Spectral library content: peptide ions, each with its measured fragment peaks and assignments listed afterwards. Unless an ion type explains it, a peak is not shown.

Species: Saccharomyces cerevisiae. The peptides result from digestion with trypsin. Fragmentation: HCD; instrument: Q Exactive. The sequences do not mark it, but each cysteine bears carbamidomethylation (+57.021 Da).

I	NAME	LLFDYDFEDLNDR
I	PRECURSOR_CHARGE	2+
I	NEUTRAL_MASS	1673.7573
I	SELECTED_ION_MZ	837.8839
(120.081, 77) = imm F
(136.076, 20) = imm Y
(175.119, 31) = y1
(199.180, 100) = a2
(227.175, 58) = b2
(263.102, 27) = int(FD)
(404.181, 16) = y3
(517.271, 56) = y4
(632.300, 52) = y5
(761.344, 24) = y6
(908.409, 88) = y7
(1023.430, 66) = y8
(1186.503, 80) = y9
(1301.517, 65) = y10
(1448.607, 29) = y11
(1449.605, 30) = y11 iso1
Estimated confidence: secure

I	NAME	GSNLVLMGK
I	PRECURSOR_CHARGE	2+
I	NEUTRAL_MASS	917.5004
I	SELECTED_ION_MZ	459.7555
(72.081, 56) = imm V
(84.081, 44) = imm K-17
(86.097, 100) = imm L/I
(87.055, 56) = imm N
(117.066, 17) = a2
(127.050, 6) = b2-18
(129.102, 31) = y1-18
(130.087, 11) = y1-17
(145.060, 11) = b2
(147.112, 31) = y1
(186.122, 32) = y2-18
(187.106, 8) = y2-17
(204.135, 51) = y2
(259.102, 12) = b3
(335.174, 28) = y3
(448.260, 33) = y4
(547.327, 26) = y5
(660.408, 7) = y6
Estimated confidence: secure

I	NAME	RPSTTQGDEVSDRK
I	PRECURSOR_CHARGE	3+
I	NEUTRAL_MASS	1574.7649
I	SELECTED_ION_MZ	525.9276
(129.101, 40) = y1-18
(130.087, 12) = y1-17
(147.112, 33) = y1
(254.161, 8) = b2
(263.144, 7) = b5-18^2
(303.211, 33) = y2
(327.171, 11) = b6-18^2
(358.186, 27) = y6-18^2
(418.241, 8) = y3
(422.195, 9) = b8^2
(424.227, 6) = b4-18
(442.236, 20) = b4
(505.268, 100) = y4
(508.733, 7) = y9-17^2
(515.293, 9) = a5
(543.290, 37) = b5
(604.331, 54) = y5
(671.344, 12) = b6
(711.344, 6) = b7-17
(715.374, 21) = y6-18
(716.355, 11) = y6-17
(728.362, 10) = b7
(733.382, 42) = y6
(826.370, 12) = b8-17
(843.387, 43) = b8
(848.411, 11) = y7
(905.416, 44) = y8
(972.450, 32) = b9
(1016.462, 7) = y9-17
Estimated confidence: secure

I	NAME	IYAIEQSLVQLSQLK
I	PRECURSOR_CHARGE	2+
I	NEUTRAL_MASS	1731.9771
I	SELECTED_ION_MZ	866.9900
(136.076, 17) = imm Y
(249.158, 43) = a2
(277.155, 94) = b2
(348.189, 100) = b3
(475.288, 36) = y4
(716.428, 30) = y6
(815.505, 28) = y7
(1015.602, 34) = y9
(1272.693, 76) = y11
Estimated confidence: secure